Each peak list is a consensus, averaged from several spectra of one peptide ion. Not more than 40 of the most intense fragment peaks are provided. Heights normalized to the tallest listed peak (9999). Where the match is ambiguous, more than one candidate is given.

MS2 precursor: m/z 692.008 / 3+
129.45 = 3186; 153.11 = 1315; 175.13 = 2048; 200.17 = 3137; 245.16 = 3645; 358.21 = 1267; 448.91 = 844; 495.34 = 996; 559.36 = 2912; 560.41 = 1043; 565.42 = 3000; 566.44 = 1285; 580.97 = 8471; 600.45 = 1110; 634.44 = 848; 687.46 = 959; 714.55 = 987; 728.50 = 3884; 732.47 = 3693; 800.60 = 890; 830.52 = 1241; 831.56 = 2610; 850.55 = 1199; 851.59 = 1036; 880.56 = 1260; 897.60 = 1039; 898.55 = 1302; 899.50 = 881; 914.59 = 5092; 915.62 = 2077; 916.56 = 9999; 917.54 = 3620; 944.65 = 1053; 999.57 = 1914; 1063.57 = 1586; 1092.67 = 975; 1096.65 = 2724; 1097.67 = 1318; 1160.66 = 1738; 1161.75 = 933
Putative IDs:
#1 NLKPM[Oxidation]ISNPM[Oxidation]STYNLYR, 99%
Mods: oxidation on M5 and oxidation on M10; Intensity explained: 58%; Residues whose order the peaks leave open: N1-M5, I6-S7, S11-T12, N14-Y16
What each peak is: 175.13 y1, 200.17 a2, 448.91 b8-18(2+), 565.42 y4, 566.44 y4 13C, 580.97 y9(2+), 600.45 b5, 728.50 y5, 800.60 b7, 897.60 b8-17, 898.55 y7-18, 914.59 b8, 915.62 b8 13C, 916.56 y7, 917.54 y7 13C, 1063.57 y8, 1160.66 y9, 1161.75 y9 13C

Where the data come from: Origin (species): Zea mays. The fragmentation method was HCD. MS2 resolution: low (0.5 m/z tolerance).